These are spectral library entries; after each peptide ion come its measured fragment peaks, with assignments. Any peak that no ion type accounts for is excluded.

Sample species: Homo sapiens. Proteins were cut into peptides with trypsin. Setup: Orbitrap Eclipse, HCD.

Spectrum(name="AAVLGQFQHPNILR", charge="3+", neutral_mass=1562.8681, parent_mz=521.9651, peaks={120.081: (16.2, "Imm-F"), 143.082: (37.8, "b2"), 175.120: (16.9, "y1"), 186.087: (13.2, "internal GQ"), 242.151: (35.2, "b3"), 288.202: (11.6, "y2"), 299.171: (13.5, "internal LGQ"), 375.227: (11.0, "y6^2"), 430.739: (9.2, "y7-17^2"), 512.788: (19.6, "y8^2"), 568.305: (13.2, "y9-17^2"), 576.820: (9.2, "y9^2"), 596.810: (15.6, "y10-17^2"), 605.327: (61.2, "y10^2"), 612.383: (100.0, "y5"), 661.867: (28.6, "y11^2"), 662.373: (46.3, "y11^2 M+1"), 711.394: (8.7, "y12^2"), 749.441: (53.7, "y6"), 877.497: (35.3, "y7"), 1024.579: (12.4, "y8")})
Certainty: 0.99